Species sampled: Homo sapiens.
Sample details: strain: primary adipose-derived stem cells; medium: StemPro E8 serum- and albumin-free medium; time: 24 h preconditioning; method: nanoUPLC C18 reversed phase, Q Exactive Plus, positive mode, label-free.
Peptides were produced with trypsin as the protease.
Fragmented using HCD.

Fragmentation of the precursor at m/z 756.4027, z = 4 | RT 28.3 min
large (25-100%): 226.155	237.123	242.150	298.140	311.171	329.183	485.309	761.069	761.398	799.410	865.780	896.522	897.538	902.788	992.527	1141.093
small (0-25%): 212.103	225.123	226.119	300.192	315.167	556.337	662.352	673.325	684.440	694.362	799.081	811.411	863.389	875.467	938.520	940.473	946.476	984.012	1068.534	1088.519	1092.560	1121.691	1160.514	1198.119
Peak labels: y8+ at 896.522, y17++ at 992.527, y20+++ iso1 at 761.398, internal LQ at 242.150, y20++ at 1141.093, internal PK at 226.155, y21+++ iso1 at 799.410, y20+++ at 761.069, y4+ at 485.309, y23+++ at 865.780, internal LQS-H2O at 311.171, internal LQS at 329.183, internal PAE at 298.140, internal NP at 212.103, y21+++ at 799.081, internal SIN at 315.167, y14++ at 811.411, y21++ at 1198.119, y6+ at 684.440, b3+ at 300.192, y5+ at 556.337, y17-NH3++ at 984.012, y15++ at 875.467, y19++ at 1092.560
Sequence: SVLQSINPAEPHKEC[+57.0215]PNPKPDKAPLQK - 90%
Mods: carbamidomethylation on C15
Theoretical neutral mass: 3021.5706 Da
Error: +3.7 ppm
Protein match: Semaphorin-7A (SEMA7A, O75326)
Taxon: Homo sapiens
Observed mass: 3021.582 Da
Residues the ladder does not order: S1-L3, S5-I6, A9-E10, P11-H12, E14-K19, P20-D21, P24-K27